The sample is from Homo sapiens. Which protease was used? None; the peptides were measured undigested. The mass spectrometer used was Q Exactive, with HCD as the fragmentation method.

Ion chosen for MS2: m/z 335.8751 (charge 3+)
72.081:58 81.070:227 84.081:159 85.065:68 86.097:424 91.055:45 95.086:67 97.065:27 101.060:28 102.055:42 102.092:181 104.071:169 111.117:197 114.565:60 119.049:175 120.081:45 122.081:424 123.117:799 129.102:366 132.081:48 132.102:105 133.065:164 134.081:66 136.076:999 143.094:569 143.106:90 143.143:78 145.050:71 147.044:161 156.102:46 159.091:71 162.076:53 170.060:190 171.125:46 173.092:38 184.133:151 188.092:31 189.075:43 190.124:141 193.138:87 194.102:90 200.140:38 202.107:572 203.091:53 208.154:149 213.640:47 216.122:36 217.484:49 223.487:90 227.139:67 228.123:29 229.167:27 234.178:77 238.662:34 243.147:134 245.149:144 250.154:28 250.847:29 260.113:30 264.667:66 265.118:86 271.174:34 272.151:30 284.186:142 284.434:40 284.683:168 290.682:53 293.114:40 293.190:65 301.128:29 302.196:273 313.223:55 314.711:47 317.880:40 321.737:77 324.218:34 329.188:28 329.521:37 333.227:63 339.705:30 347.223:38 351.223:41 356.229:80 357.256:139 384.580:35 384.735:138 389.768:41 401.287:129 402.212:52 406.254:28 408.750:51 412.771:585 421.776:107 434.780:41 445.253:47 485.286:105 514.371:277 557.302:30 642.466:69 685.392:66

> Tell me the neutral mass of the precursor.
Subtract 1.00728 from the m/z and multiply the result by 3: 1004.603 Da.

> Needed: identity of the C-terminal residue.
L/I (leucine or isoleucine).

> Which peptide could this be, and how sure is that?
#1 YEAKLRLL - confident

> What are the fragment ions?
imm. K-17 at 84.081, imm. L/I at 86.097, imm. E at 102.055, y1 at 132.102, imm. Y at 136.076, a2 at 265.118, b2 at 293.114, y5-17^2 at 313.223, y5^2 at 321.737, y6^2 at 357.256, y3 at 401.287, y7-18^2 at 412.771, y7^2 at 421.776, y4 at 514.371, y5 at 642.466